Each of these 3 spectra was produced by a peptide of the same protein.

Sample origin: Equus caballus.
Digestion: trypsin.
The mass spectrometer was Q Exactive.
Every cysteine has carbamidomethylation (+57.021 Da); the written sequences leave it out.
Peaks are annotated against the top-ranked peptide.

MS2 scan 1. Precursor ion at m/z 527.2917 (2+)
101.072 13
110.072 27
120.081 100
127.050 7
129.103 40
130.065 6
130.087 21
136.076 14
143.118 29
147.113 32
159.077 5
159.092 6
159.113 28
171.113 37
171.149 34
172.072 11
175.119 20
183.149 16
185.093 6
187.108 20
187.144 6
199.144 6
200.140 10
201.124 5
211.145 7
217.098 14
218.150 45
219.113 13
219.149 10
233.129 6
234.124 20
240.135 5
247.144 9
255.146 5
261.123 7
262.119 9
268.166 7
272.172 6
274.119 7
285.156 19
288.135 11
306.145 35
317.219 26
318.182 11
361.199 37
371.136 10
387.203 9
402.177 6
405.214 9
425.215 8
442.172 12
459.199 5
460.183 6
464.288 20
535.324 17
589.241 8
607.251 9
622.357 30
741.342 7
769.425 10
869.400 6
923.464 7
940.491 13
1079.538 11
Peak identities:
  120.081 imm(F)
  218.150 y2
  129.103 y1-H2O
  171.113 b2
  306.145 internal FSA
  147.113 y1
  622.357 y6
  143.118 a2
  317.219 y3
  130.087 y1-NH3
  234.124 internal NF-CO
  464.288 y4
  285.156 b3
  535.324 y5
  940.491 y9
  219.113 internal AF
  288.135 internal FSA-H2O
  318.182 internal AFV
  172.072 internal GN
  769.425 y7
  200.140 y2-H2O
  219.149 internal FV-CO
  405.214 internal SAFV
  262.119 internal NF
  247.144 internal FV
  268.166 y5++
  923.464 y9-NH3
  201.124 y2-NH3
  159.077 internal SA
Top candidate: LGNFSAFVAK 99%

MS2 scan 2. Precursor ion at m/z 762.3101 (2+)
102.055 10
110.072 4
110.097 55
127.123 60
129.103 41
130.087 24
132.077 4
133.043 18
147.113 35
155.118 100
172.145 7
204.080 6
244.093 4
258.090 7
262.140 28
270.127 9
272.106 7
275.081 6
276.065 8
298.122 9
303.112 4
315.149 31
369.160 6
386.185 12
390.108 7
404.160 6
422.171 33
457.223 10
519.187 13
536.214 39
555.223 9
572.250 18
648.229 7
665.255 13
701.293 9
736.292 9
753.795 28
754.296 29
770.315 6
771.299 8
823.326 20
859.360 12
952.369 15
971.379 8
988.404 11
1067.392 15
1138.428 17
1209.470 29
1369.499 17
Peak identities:
  155.118 b1
  127.123 a1
  129.103 y1-H2O
  536.214 y4
  147.113 y1
  422.171 y3
  315.149 b2
  754.296 precursor-NH3++ iso1
  1209.470 y11
  262.140 y2
  753.795 precursor-NH3++
  130.087 y1-NH3
  823.326 y7
  133.043 imm(C(cam))
  572.250 b5
  1138.428 y10
  1369.499 y12
  1067.392 y9
  952.369 y8
  519.187 y4-NH3
  665.255 y5
  859.360 b8
  386.185 b3
  988.404 b9
  457.223 b4
  102.055 imm(E)
  736.292 y6
  555.223 b5-NH3
  298.122 b2-NH3
  701.293 b6
  276.065 internal CD
  971.379 b9-NH3
  771.299 b7-NH3
  390.108 internal NCD
  648.229 y5-NH3
  770.315 b7-H2O
  369.160 b3-NH3
  275.081 internal NC
  404.160 y3-H2O
  244.093 internal EN
  303.112 internal CAA
Top candidate: (+26)-KCAADESAENCDK 90%

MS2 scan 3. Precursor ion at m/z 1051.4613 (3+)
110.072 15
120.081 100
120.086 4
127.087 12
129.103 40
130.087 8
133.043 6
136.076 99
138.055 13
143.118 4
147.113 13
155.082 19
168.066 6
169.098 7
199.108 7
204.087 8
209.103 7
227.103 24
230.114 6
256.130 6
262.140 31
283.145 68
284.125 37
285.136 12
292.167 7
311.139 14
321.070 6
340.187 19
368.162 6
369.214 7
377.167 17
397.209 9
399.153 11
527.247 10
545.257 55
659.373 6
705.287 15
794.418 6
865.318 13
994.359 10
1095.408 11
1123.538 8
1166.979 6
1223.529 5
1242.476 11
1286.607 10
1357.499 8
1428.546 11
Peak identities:
  120.081 imm(F)
  136.076 imm(Y)
  283.145 a2
  545.257 y5
  129.103 y1-H2O
  284.125 internal GPE
  262.140 y2
  227.103 internal PE
  155.082 internal GP
  340.187 internal PEL
  377.167 y3
  110.072 imm(H)
  705.287 y6
  311.139 b2
  147.113 y1
  865.318 y7
  285.136 internal FH
  127.087 internal GP-CO
  1242.476 y10
  399.153 internal PADD
  1428.546 y12
  1095.408 y9
  527.247 y5-H2O
  994.359 y8
  397.209 internal GPEL
  130.087 y1-NH3
  1357.499 y11
  169.098 internal PA
  209.103 internal HA
  199.108 internal PE-CO
  292.167 internal YK
  133.043 imm(C(cam))
  1166.979 y19++
  368.162 b3
  321.070 internal CC
  1223.529 y20++
Top candidate: FYGPELLFHAEEYKADFTECCPADDK 99%

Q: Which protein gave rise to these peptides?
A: Albumin (ALB, P35747).

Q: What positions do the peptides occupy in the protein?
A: KCAADESAENCDK (76-88), FYGPELLFHAEEYKADFTECCPADDK (172-197), LGNFSAFVAK (571-580).

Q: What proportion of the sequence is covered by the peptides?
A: 8% of the sequence (49 out of 607 residues).